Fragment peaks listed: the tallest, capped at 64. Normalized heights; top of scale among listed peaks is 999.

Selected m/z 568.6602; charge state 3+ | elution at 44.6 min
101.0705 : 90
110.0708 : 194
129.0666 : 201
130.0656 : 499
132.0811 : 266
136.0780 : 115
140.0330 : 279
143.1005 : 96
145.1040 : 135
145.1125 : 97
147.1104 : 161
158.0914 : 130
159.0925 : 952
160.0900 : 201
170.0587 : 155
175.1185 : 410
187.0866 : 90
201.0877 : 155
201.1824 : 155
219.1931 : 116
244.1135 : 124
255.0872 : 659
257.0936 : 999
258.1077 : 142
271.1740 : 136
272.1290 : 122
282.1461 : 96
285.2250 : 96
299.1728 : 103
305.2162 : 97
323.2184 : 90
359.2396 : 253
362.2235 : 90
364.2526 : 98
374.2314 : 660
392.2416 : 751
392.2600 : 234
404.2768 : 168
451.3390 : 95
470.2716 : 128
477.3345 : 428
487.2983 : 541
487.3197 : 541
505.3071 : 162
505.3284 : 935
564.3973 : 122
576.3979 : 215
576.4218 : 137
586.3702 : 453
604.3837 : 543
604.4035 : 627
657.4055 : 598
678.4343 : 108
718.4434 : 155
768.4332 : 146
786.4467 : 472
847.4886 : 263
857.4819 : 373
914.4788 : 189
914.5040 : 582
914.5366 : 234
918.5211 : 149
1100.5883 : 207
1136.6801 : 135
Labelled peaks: {"175.1185": "y1 +R", "359.2396": "y3 +AL", "487.2983": "y4 +Q", "586.3702": "y5 +V", "657.4055": "y6 +A", "786.4467": "y7 +E", "857.4819": "y8 +A", "914.5040": "y9 +G", "1100.5883": "y10 +W", "392.2416": "b1 +(+304.21)-S", "505.3284": "b2 +L", "604.4035": "b3 +V", "847.4886": "b5 +WG", "918.5211": "b6 +A", "158.0914": "y1-NH3", "271.1740": "y2-NH3", "470.2716": "y4-NH3", "768.4332": "y7-H2O", "487.3197": "b2-H2O", "364.2526": "a1", "477.3345": "a2", "576.3979": "a3", "129.0666": "GA internal", "201.0877": "AE internal", "258.1077": "GAE internal", "299.1728": "AVQ internal", "101.0705": "immonium Q", "159.0925": "immonium W"}
Suggested sequence: (+304.21)-SLVWGAEAVQALR
Confidence in the match: 99%
Modified residues: an iTRAQ 8-plex tag on the N-terminus | Formula: C70[13C]7H126N21[15N]O21 | Calculated monoisotopic mass: 1702.9673 Da | Error: -5.0 ppm | Matched intensity: 56% | Bonds covered: 11 of 12 | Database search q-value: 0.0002 | Organism: Mus musculus | Precursor neutral mass: 1702.959 Da

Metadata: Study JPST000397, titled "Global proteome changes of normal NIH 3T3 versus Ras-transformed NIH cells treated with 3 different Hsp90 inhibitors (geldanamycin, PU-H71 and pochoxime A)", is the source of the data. The sample under study is from Mus musculus. Cell pellets after 24 h inhibitor or DMSO treatment; tryptic digestion, iTRAQ 8-plex labelling, peptide fractionation, LC-MS/MS on TripleTOF 5600, quantification with ProteinPilot. The proteins had been digested by trypsin. Instrument | TripleTOF 5600.